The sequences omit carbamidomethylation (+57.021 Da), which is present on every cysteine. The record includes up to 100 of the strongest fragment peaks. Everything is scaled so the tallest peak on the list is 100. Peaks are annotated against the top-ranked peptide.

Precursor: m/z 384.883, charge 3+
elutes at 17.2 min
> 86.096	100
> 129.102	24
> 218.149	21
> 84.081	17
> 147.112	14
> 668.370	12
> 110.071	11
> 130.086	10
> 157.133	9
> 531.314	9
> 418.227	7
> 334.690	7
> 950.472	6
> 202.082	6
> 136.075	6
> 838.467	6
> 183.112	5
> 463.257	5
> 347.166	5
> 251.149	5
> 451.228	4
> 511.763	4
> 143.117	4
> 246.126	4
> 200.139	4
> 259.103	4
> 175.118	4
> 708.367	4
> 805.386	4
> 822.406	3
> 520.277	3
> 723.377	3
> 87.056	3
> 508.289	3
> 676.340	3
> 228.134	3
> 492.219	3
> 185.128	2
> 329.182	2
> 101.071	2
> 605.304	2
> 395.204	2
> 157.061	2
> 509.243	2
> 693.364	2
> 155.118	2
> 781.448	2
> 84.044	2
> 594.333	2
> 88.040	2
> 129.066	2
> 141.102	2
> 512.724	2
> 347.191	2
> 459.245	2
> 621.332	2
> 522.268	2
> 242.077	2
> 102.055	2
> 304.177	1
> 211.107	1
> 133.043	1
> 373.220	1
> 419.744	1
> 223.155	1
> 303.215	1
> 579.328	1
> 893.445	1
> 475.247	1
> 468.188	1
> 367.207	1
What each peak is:
- y1 +K, 147.112
- y2 +A, 218.149
- y3 +E, 347.191
- y4 +A, 418.227
- y5 +L, 531.314
- y6 +H, 668.370
- y6++, 334.690
- y7 +L, 781.448
- y8 +G, 838.467
- y8++, 419.744
- y9++ +S, 463.257
- y10++ +N, 520.277
- b2 +IN, 228.134
- y1-H2O, 129.102
- y1-NH3, 130.086
- y3-H2O, 329.182
- y10-NH3++, 511.763
- b2-NH3, 211.107
- b6-NH3, 605.304
- b9-H2O++, 459.245
- a2, 200.139
- int. LA-CO, 157.133
- int. LA, 185.128
- int. NS, 202.082
- int. LH-CO, 223.155
- int. LH, 251.149
- int. NSG, 259.103
- int. SGLH, 395.204
- int. HLAE, 451.228
- imm E-H2O, 84.044
- imm K-NH3, 84.081
- imm L/I, 86.096
- imm N, 87.056
- imm E, 102.055
- imm H, 110.071
Plausible peptides:
#1 INSGLHLAEAK (99%)
Theoretical neutral mass: 1151.6299 Da
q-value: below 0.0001
Order taken from the database: none

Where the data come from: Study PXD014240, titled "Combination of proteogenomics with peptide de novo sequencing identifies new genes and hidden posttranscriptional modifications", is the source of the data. Biological source: Sordaria macrospora. Experimental condition: strain: R19027 (wild type); genotype: wild type; genome: PRJNA391581; material: mycelium; time: 7 days; medium: BMM liquid medium; method: trypsin digestion, pH 8. Protease used: trypsin.